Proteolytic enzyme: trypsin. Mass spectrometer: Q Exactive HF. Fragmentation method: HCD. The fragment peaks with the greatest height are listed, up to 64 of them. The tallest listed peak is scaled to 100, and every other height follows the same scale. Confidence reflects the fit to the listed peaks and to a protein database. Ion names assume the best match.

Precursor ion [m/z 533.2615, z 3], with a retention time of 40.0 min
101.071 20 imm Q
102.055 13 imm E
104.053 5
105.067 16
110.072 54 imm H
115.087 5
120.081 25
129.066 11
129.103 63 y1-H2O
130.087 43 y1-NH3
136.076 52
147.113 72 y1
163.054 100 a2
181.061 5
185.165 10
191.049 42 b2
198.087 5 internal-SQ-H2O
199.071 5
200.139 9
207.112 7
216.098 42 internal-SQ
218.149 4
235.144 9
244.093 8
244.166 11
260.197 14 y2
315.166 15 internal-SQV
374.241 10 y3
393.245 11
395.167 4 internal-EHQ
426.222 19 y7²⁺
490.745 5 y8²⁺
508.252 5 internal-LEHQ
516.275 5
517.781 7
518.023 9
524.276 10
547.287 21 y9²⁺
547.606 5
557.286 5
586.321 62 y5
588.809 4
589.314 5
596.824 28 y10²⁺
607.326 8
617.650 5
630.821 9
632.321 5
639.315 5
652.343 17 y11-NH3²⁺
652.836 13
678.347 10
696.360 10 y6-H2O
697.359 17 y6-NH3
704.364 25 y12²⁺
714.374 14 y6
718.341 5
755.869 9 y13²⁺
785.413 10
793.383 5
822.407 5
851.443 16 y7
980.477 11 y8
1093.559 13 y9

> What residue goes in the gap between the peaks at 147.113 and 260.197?
They sit 113.084 apart, and that matches leucine or isoleucine (L/I) (residue mass 113.084).

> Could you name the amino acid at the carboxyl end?
The residue is lysine (K).

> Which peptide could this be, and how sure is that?
  SCSQVLEHQPDNIK - 0.99

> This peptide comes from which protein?
Peptidyl-prolyl cis-trans isomerase FKBP8 (Fkbp8, O35465), residues 284 to 297.

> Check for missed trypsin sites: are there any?
Missed cleavages: none.

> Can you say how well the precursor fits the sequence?
The computed m/z is 533.2595; the error is therefore +3.8 ppm.

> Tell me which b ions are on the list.
b2.